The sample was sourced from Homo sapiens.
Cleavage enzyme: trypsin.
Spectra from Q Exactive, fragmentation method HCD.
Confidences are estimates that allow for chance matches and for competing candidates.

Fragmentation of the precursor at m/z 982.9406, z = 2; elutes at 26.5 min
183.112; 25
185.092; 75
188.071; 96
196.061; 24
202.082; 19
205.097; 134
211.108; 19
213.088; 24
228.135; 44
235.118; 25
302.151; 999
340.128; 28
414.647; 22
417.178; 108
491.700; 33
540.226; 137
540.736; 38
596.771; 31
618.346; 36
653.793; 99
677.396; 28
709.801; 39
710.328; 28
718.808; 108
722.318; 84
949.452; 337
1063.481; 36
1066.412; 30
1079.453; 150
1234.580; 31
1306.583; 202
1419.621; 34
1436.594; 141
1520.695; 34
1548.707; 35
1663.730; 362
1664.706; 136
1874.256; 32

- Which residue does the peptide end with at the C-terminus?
  Tryptophan (W).

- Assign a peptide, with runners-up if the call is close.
  LNPHRESDGGAGDLEDPW
Probability: 0.99
Not ruled out: n/a

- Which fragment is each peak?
  int(DP-CO) 185.092; y1 205.097; b2-NH3 211.108; int(DP) 213.088; b2 228.135; int(PH) 235.118; y2 302.151; y3 417.178; b5 618.346; b13++ 653.793; b14++ 710.328; int(PHRESD) 722.318; b8 949.452; b10 1063.481; b13 1306.583; b15 1548.707; b16 1663.730

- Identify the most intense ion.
  The ion y2 gives the peak at m/z 302.151; it corresponds to the last 2 residues (PW), charge 1+.

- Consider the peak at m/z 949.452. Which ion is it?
  m/z 949.452 represents b8, namely the first 8 residues (LNPHRESD), charge 1+.